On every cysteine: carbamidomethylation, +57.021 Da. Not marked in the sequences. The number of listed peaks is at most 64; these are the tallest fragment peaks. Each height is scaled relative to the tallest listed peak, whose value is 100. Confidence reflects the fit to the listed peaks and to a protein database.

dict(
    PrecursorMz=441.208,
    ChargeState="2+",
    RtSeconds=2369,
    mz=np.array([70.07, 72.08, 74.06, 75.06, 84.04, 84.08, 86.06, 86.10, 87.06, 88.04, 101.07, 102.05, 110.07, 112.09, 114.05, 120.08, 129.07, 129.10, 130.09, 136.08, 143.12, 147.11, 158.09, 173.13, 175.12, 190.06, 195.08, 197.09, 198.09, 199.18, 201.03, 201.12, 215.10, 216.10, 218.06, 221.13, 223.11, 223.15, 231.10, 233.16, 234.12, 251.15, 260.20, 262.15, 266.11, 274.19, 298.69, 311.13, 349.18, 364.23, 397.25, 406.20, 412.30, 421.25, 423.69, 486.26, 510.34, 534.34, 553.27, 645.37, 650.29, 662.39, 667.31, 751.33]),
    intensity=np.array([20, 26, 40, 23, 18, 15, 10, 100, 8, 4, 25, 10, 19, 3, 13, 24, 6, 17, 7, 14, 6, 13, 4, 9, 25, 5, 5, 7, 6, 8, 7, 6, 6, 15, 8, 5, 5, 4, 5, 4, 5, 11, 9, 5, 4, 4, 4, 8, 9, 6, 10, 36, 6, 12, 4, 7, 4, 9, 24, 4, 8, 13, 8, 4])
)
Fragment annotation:
175.12	y1
262.15	y2
349.18	y3
406.20	y4
553.27	y5
667.31	y6
114.05	b1
215.10	b2
158.09	y1-NH3
650.29	y6-NH3
751.33	y7-NH3
197.09	b2-H2O
311.13	b3-H2O
86.06	a1
74.06	imm T
87.06	imm N
112.09	imm R-NH3
120.08	imm F
Candidate peptides:
* (ac)-ATNFGSSR (prob. 0.99)
Modified residues: acetylation on the N-terminus | Formula: C36H56N12O14 | Monoisotopic mass: 880.4039 Da | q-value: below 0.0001 | From protein: AIG1-type G domain-containing protein (A0A671V8N3) | Location: 2-9 | Organism: Sparus aurata | Precursor neutral mass: 880.401 Da | Order not fixed by the main ion series: none

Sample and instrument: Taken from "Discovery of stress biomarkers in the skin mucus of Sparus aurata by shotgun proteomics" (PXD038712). The sample originates from Sparus aurata. Experimental condition: material: skin mucus; treatment: hypoxia. The protein sample was treated with trypsin for digestion. The instrument used was Q Exactive.